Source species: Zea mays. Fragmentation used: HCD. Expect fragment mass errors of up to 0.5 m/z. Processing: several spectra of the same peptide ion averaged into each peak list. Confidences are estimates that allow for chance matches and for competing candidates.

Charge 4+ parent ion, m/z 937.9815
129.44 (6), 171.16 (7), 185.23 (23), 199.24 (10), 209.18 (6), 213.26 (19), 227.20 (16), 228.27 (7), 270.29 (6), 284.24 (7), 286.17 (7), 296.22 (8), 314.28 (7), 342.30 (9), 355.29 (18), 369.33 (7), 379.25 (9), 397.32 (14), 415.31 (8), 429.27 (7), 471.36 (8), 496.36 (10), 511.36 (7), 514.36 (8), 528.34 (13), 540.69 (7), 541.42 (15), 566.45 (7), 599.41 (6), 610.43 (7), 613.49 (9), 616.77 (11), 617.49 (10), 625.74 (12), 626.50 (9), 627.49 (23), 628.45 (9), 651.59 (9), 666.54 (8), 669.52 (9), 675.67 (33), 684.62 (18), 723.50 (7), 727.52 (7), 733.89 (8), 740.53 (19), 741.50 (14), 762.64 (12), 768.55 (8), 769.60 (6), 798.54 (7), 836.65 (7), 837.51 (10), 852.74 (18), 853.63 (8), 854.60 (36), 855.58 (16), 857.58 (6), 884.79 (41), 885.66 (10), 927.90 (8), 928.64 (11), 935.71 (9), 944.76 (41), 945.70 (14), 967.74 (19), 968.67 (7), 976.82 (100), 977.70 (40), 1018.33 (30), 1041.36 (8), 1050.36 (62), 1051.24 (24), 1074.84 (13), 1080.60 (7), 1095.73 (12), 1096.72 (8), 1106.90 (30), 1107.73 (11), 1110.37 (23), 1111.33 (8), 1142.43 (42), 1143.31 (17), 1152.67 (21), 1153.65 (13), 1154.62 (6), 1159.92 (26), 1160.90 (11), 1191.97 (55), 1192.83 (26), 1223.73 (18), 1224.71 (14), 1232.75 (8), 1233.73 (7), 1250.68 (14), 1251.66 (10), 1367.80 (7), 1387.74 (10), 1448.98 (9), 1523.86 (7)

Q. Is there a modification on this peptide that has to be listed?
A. No modification to report.

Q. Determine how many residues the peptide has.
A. 34 amino acid residues.

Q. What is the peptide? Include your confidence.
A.
  VLEEGVLNPESTVVAIFPSLMHYAGPTEVQWHAK | almost certain

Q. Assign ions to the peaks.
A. 355.29 (y3), 541.42 (y4), 669.52 (y5), 768.55 (y6), 1095.73 (y9), 1152.67 (y10), 1223.73 (y11), 1523.86 (y13), 762.64 (y13 2+), 976.82 (y17 2+), 1050.36 (y18 2+), 1106.90 (y19 2+), 1142.43 (y20 2+), 1191.97 (y21 2+), 1074.84 (y29 3+), 213.26 (b2), 342.30 (b3), 471.36 (b4), 528.34 (b5), 627.49 (b6), 740.53 (b7), 854.60 (b8), 1080.60 (b10), 1367.80 (b13), 684.62 (b13 2+), 967.74 (y17-H2O 2+), 836.65 (b8-H2O), 837.51 (b8-NH3), 1250.68 (b12-H2O), 185.23 (a2), 314.28 (a3), 599.41 (a6), 884.79 (y15 2+ or y24-H2O 3+), 628.45 (b6 13C), 855.58 (b8 13C), 1096.72 (y9 13C), 1153.65 (y10 13C), 1224.71 (y11 13C)

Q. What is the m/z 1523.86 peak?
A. m/z 1523.86 is identified as y13, representing the last 13 residues (HYAGPTEVQWHAK), charge 1+.

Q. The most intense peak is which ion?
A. You are looking at y17 2+ at m/z 976.82, which corresponds to the last 17 residues (PSLMHYAGPTEVQWHAK), charge 2+.

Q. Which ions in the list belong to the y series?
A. y3, y4, y5, y6, y9, y10, y11, y13, y17, y18, y19, y20, y21 and y29.

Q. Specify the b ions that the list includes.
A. b2, b3, b4, b5, b6, b7, b8, b10 and b13.